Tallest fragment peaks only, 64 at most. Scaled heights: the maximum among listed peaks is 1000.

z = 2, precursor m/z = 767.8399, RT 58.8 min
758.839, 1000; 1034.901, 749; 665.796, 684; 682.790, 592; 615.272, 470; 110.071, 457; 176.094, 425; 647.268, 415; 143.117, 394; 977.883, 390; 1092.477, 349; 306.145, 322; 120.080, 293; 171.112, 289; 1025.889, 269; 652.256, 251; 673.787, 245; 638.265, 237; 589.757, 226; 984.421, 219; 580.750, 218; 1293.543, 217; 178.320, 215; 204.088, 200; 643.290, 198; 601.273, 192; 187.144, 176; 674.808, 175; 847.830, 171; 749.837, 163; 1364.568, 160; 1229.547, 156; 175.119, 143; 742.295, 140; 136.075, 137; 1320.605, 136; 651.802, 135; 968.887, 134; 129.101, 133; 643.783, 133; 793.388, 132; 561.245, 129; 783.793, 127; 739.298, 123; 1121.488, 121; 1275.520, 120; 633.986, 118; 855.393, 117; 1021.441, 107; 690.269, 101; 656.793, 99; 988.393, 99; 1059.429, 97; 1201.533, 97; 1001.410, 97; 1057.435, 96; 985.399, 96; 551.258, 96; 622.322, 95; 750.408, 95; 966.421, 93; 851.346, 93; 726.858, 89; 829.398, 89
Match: GLADGHEIC(nem)AHTW, probability 0.99
Elemental formula: C67H95N19O21S
Theoretical neutral mass: 1533.6671 Da
Mass error: -1.2 ppm
Matched intensity: 55%
Bonds covered: 11 of 12
Observed mass: 1533.665 Da
Specificity: one end was not made by the enzyme
Residues whose order the peaks leave open: G1-L2
Explained peaks: {"y_2": 306.145, "y_5": 742.295, "y_6": 855.393, "y_7": 984.421, "y_8": 1121.488, "y_8^2+": 561.245, "y_9^2+": 589.757, "y_10": 1293.543, "y_10^2+": 647.268, "y_11": 1364.568, "y_11^2+": 682.790, "b_2": 171.112, "b_6": 551.258, "b_8": 793.388, "b_9": 1021.441, "b_10": 1092.477, "b_11": 1229.547, "b_11^2+": 615.272, "b_12^2+": 665.796, "y_7-18": 966.421, "y_9-18^2+": 580.750, "y_10-18": 1275.520, "y_10-18^2+": 638.265, "y_11-18^2+": 673.787, "b_12-18^2+": 656.793, "a_2": 143.117, "precursor-18^2+": 758.839, "imm H": 110.071}

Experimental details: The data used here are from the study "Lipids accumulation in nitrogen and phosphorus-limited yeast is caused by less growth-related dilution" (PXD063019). The study covers Yarrowia lipolytica and Rhodotorula toruloides. Recorded for this sample: strain: IFO0880; material: cells; method: label-free data-dependent acquisition, Orbitrap Fusion Lumos. Protease used: trypsin. Method used for fragmentation: HCD.